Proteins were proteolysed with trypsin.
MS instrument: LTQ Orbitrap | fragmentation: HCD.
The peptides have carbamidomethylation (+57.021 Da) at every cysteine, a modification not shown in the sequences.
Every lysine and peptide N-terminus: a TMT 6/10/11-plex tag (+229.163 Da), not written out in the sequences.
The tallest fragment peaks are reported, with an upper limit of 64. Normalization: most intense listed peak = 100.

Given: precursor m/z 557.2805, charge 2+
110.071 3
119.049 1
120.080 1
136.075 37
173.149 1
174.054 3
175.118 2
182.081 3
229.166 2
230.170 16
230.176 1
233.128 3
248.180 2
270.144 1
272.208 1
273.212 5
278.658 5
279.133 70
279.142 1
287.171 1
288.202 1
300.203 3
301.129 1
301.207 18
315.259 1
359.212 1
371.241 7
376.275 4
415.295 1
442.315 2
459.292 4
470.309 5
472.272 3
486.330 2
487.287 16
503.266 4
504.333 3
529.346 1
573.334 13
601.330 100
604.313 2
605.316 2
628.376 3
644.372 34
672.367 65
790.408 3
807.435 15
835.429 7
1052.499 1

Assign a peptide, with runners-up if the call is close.
1. AWNAYPY - 95%

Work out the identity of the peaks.
b3 = 601.330, y2 = 279.133, b4 = 672.367, imm. Y = 136.075, a4 = 644.372, b1 = 301.207, b2 = 487.287, intact tag = 230.170, a5 = 807.435, a3 = 573.334, b5 = 835.429, a1 = 273.212, a2 = 459.292, y1 = 182.081, int WN = 301.129

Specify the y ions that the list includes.
y1 and y2.

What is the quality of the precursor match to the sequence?
Calculated m/z 557.2820 implies an error of -2.6 ppm.

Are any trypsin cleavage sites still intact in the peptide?
Zero missed sites.

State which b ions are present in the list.
b1, b2, b3, b4 and b5.